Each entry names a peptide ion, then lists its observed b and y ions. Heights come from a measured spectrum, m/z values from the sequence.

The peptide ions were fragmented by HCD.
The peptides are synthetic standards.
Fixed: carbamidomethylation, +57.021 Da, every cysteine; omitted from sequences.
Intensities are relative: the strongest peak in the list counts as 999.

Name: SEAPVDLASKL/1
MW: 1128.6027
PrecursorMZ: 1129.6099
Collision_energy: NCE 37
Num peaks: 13
217.082 999 b2
260.197 554 y2
288.119 842 b3
347.229 451 y3
385.172 265 b4
418.266 280 y4
484.240 214 b5
531.350 272 y5
599.267 213 b6
646.377 138 y6
712.351 165 b7
842.498 125 y8
998.515 80 b10

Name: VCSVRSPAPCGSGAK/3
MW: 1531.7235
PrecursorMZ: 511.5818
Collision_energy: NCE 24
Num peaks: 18
147.113 21 y1
260.106 161 b2
338.658 185 y7²⁺
345.174 8 b6²⁺
347.138 7 b3
393.700 8 b7²⁺
419.225 22 y5
429.219 86 b8²⁺
544.269 28 y11²⁺
579.255 27 y6
593.803 56 y12²⁺
637.320 999 y13²⁺
676.308 238 y7
689.340 21 b6
717.335 468 y14²⁺
747.345 16 y8
857.430 91 b8
931.430 8 y10

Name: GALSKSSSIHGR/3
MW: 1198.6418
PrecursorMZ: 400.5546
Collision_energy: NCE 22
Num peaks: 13
129.066 155 b2
185.103 227 y3²⁺
232.140 158 y2
242.150 127 b3
369.199 453 y3
372.193 189 y7²⁺
436.241 440 y8²⁺
479.757 962 y9²⁺
484.762 377 b10²⁺
536.299 999 y10²⁺
656.347 107 y6
718.373 203 b8
743.379 114 y7

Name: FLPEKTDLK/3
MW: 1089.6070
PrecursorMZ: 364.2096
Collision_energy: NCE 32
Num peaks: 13
147.113 803 y1
260.197 999 y2
261.160 102 b2
302.687 6 y5²⁺
358.703 10 b6²⁺
367.208 9 y6²⁺
375.224 132 y3
415.735 263 y7²⁺
476.271 273 y4
604.366 296 y5
716.398 47 b6
733.409 334 y6
830.462 40 y7

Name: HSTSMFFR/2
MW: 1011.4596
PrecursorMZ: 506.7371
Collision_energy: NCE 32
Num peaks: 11
175.119 199 y1
225.098 506 b2
322.187 31 y2
413.178 10 b4
469.256 31 y3
544.218 28 b5
600.296 45 y4
687.328 182 y5
691.287 34 b6
788.376 619 y6
875.408 999 y7

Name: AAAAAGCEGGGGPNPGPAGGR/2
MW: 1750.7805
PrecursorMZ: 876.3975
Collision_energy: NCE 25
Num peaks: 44
143.081 25 b2
175.119 38 y1
214.119 133 b3
232.140 56 y2
285.156 239 b4
289.162 177 y3
356.193 172 b5
360.199 20 y4
413.214 72 b6
457.252 235 y5
514.273 83 y6
525.757 3 y13²⁺
573.245 75 b7
590.279 7 y14²⁺
611.326 999 y7
670.294 28 y15²⁺
698.805 123 y16²⁺
702.288 116 b8
725.369 26 y8
734.323 150 y17²⁺
759.309 50 b9
769.842 147 y18²⁺
805.360 136 y19²⁺
816.331 53 b10
822.422 178 y9
840.879 8 y20²⁺
873.352 83 b11
879.443 149 y10
930.373 94 b12
936.465 106 y11
993.486 102 y12
1027.426 8 b13
1050.508 256 y13
1141.469 256 b14
1179.550 118 y14
1238.522 14 b15
1295.543 49 b16
1339.581 74 y15
1396.602 235 y16
1463.633 29 b18
1467.639 96 y17
1520.655 7 b19
1538.677 12 y18
1577.676 9 b20

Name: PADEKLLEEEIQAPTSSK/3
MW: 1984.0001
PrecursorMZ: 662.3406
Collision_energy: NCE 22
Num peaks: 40
147.113 43 y1
169.097 150 b2
234.145 58 y2
260.142 34 y5²⁺
284.124 54 b3
295.661 11 y6²⁺
321.177 48 y3
359.690 110 y7²⁺
384.219 78 b7²⁺
413.167 29 b4
416.232 203 y8²⁺
422.225 15 y4
448.740 132 b8²⁺
480.753 15 y9²⁺
513.261 193 b9²⁺
519.277 662 y5
541.262 30 b5
545.275 50 y10²⁺
577.782 999 b10²⁺
590.314 783 y6
609.796 49 y11²⁺
634.324 885 b11²⁺
666.338 35 y12²⁺
698.354 627 b12²⁺
718.373 906 y7
733.872 300 b13²⁺
767.430 74 b7
786.928 26 y14²⁺
831.457 220 y8
832.923 26 b15²⁺
851.449 53 y15²⁺
896.472 73 b8
908.962 267 y16²⁺
944.481 174 y17²⁺
960.500 83 y9
1025.515 51 b9
1089.542 51 y10
1154.558 163 b10
1218.585 29 y11
1267.642 74 b11

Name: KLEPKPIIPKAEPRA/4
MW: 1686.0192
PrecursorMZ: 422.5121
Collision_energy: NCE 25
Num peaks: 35
172.108 8 y3²⁺
242.186 36 b2
272.148 43 y5²⁺
298.692 93 b5²⁺
336.195 21 y6²⁺
343.209 339 y3
347.218 46 b6²⁺
364.557 999 y10³⁺
371.229 289 b3
382.253 18 b10³⁺
384.722 271 y7²⁺
403.760 42 b7²⁺
405.932 25 b11³⁺
407.256 19 y11³⁺
439.606 772 y12³⁺
441.264 149 y8²⁺
448.947 39 b12³⁺
460.302 52 b8²⁺
468.282 50 b4
472.251 56 y4
482.621 20 y13³⁺
497.806 68 y9²⁺
508.829 23 b9²⁺
520.315 183 y14³⁺
543.289 131 y5
546.332 653 y10²⁺
572.876 22 b10²⁺
596.377 74 b5
610.380 9 y11²⁺
658.906 43 y12²⁺
671.383 16 y6
768.436 99 y7
806.513 3 b7
881.520 9 y8
919.598 16 b8

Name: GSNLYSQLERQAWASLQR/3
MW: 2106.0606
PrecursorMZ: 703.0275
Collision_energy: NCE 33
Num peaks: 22
145.061 17 b2
175.119 160 y1
259.104 171 b3
303.178 23 y2
372.188 99 b4
416.262 17 y3
503.294 162 y4
535.251 21 b5
558.307 111 y9²⁺
574.331 240 y5
622.828 102 y10²⁺
674.336 16 b12²⁺
679.370 110 y11²⁺
743.400 145 y12²⁺
760.410 212 y6
786.916 836 y13²⁺
802.894 17 b14²⁺
831.447 85 y7
868.447 999 y14²⁺
924.989 200 y15²⁺
959.506 52 y8
982.011 51 y16²⁺

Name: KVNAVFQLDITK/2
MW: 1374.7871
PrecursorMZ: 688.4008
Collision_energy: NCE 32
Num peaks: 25
147.113 302 y1
228.171 194 b2
248.160 656 y2
342.214 100 b3
361.245 312 y3
394.227 58 b7²⁺
413.251 138 b4
450.769 13 b8²⁺
476.271 265 y4
508.282 26 b9²⁺
512.319 343 b5
589.356 288 y5
615.348 50 b11²⁺
659.388 142 b6
717.414 222 y6
787.446 170 b7
864.483 876 y7
900.530 99 b8
963.551 424 y8
1015.557 519 b9
1034.588 313 y9
1128.641 130 b10
1148.631 999 y10
1229.689 68 b11
1247.699 379 y11

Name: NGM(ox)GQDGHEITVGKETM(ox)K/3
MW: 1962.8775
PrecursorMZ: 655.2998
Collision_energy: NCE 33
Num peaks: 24
147.113 159 y1
172.072 178 b2
294.148 66 y2
319.107 231 b3
355.181 127 y6²⁺
376.129 52 b4
395.196 158 y3
455.239 129 y8²⁺
471.672 66 b9²⁺
524.238 131 y4
576.302 92 y10²⁺
644.832 112 y11²⁺
652.333 113 y5
673.343 255 y12²⁺
709.355 605 y6
730.856 230 y13²⁺
794.885 99 y14²⁺
808.423 276 y7
823.396 999 y15²⁺
896.914 94 y16²⁺
909.471 385 y8
942.337 52 b9
1022.555 165 y9
1151.598 108 y10

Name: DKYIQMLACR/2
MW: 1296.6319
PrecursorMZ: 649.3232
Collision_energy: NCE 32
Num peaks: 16
175.119 180 y1
244.129 436 b2
335.150 81 y2
406.187 225 y3
407.193 506 b3
519.271 252 y4
520.277 199 b4
591.810 123 y9²⁺
648.335 35 b5
650.311 505 y5
778.370 999 y6
779.376 301 b6
891.454 917 y7
892.460 359 b7
963.497 17 b8
1054.517 880 y8